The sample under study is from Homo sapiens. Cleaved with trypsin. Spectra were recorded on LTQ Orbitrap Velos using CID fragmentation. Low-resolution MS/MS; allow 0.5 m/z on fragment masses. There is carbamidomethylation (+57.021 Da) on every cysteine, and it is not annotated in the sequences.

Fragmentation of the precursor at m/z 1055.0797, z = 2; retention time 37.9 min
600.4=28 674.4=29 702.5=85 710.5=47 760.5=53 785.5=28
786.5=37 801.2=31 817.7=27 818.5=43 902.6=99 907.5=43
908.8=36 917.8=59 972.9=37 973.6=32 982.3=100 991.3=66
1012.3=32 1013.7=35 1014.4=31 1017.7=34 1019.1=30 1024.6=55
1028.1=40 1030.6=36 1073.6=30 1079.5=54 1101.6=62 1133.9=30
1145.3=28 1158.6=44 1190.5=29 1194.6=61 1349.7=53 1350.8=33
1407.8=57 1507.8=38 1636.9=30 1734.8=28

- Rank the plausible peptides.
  {"GRNKFVTVQATFGTQVVEK": "very high, 99%"}

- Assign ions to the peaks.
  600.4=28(?) 674.4=29(a6) 702.5=85(b6) 710.5=47(?) 760.5=53(y7) 785.5=28(b7-H2O)
786.5=37(b7-NH3) 801.2=31(?) 817.7=27(?) 818.5=43(b15^2+ or y15-H2O^2+) 902.6=99(b8) 907.5=43(y8)
908.8=36(?) 917.8=59(?) 972.9=37(?) 973.6=32(?) 982.3=100(?) 991.3=66(?)
1012.3=32(?) 1013.7=35(?) 1014.4=31(?) 1017.7=34(?) 1019.1=30(?) 1024.6=55(?)
1028.1=40(?) 1030.6=36(b9) 1073.6=30(a10) 1079.5=54(y10) 1101.6=62(b10) 1133.9=30(?)
1145.3=28(?) 1158.6=44(?) 1190.5=29(y11-NH3) 1194.6=61(?) 1349.7=53(b12) 1350.8=33(b12 iso1)
1407.8=57(y13) 1507.8=38(b14) 1636.9=30(y15-NH3) 1734.8=28(b16)

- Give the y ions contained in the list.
  y7, y8, y10 and y13.

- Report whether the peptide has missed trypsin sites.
  The count is 2, after R2 and K4.

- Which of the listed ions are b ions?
  b6, b8, b9, b10, b12, b14 and b16.

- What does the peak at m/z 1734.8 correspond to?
  At m/z 1734.8 the ion is b16, which denotes the first 16 residues (GRNKFVTVQATFGTQV), charge 1+.